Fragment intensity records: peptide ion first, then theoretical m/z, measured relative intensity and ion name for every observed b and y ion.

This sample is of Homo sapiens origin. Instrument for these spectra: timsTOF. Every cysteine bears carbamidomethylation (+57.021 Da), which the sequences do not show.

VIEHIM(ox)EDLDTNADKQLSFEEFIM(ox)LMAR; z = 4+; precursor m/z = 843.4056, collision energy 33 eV
```
m=246.156 h=35.9 y2
m=319.162 h=48.7 y5++
m=375.704 h=36.3 y6++
m=377.197 h=10.6 y3
m=449.238 h=33.0 y7++
m=490.281 h=28.9 y4
m=492.229 h=13.5 b8++
m=513.759 h=54.2 y8++
m=548.771 h=34.4 b9++
m=578.280 h=26.0 y9++
m=592.345 h=16.8 b5
m=606.284 h=29.3 b10++
m=637.316 h=100.0 y5
m=651.815 h=29.7 y10++
m=656.808 h=57.5 b11++
m=749.348 h=46.5 b13++
m=750.400 h=43.9 y6
m=806.862 h=33.0 b14++
m=897.469 h=41.4 y7
m=934.938 h=12.5 b16++
m=972.982 h=24.5 y16++
m=983.450 h=27.8 b8
m=991.480 h=38.1 b17++
m=1026.511 h=18.3 y8
m=1030.003 h=19.8 y17++
m=1034.996 h=56.4 b18++
m=1096.534 h=19.0 b9
m=1108.531 h=40.6 b19++
m=1138.040 h=37.7 y19++
m=1155.554 h=16.8 y9
m=1173.052 h=27.1 b20++
m=1211.561 h=12.1 b10
m=1237.573 h=61.5 b21++
m=1302.622 h=23.8 y10
m=1311.107 h=20.5 b22++
m=1312.609 h=28.2 b11
m=1367.649 h=35.2 b23++
```

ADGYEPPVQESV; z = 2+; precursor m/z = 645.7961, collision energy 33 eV
```
m=205.118 h=11.5 y2
m=244.093 h=4.9 b3
m=334.161 h=14.4 y3
m=407.156 h=14.1 b4
m=462.219 h=14.9 y4
m=536.199 h=35.8 b5
m=561.288 h=5.6 y5
m=633.251 h=12.5 b6
m=658.341 h=11.4 y6
m=730.304 h=11.2 b7
m=755.393 h=100.0 y7
m=829.373 h=21.0 b8
m=884.436 h=6.6 y8
m=957.431 h=7.5 b9
m=1047.499 h=17.2 y9
m=1086.474 h=13.0 b10
m=1173.506 h=11.0 b11
```

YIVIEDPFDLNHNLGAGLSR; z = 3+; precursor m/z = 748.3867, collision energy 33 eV
```
m=277.155 h=47.4 b2
m=376.223 h=38.4 b3
m=432.257 h=26.3 y4
m=462.754 h=43.1 y9++
m=489.307 h=15.3 b4
m=503.294 h=23.4 y5
m=519.776 h=35.0 y10++
m=560.315 h=43.7 y6
m=576.318 h=33.2 y11++
m=618.350 h=18.2 b5
m=633.831 h=34.1 y12++
m=673.399 h=21.7 y7
m=707.365 h=33.2 y13++
m=733.377 h=13.6 b6
m=755.892 h=100.0 y14++
m=787.442 h=22.5 y8
m=813.405 h=22.8 y15++
m=870.933 h=22.3 b15++
m=877.926 h=69.6 y16++
m=924.501 h=12.7 y9
m=934.469 h=79.2 y17++
m=934.963 h=36.1 b17++
m=984.003 h=41.6 y18++
m=1040.545 h=22.8 y19++
m=1151.628 h=8.4 y11
m=1266.655 h=30.3 y12
```

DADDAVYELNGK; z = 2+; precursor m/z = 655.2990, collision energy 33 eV
```
m=302.098 h=27.2 b3
m=318.177 h=35.1 y3
m=417.125 h=23.6 b4
m=431.261 h=22.5 y4
m=488.162 h=72.3 b5
m=560.304 h=40.1 y5
m=587.231 h=30.6 b6
m=723.367 h=100.0 y6
m=750.294 h=10.2 b7
m=822.436 h=56.0 y7
m=879.337 h=8.9 b8
m=893.473 h=52.3 y8
m=1008.500 h=33.3 y9
m=1123.527 h=24.9 y10
```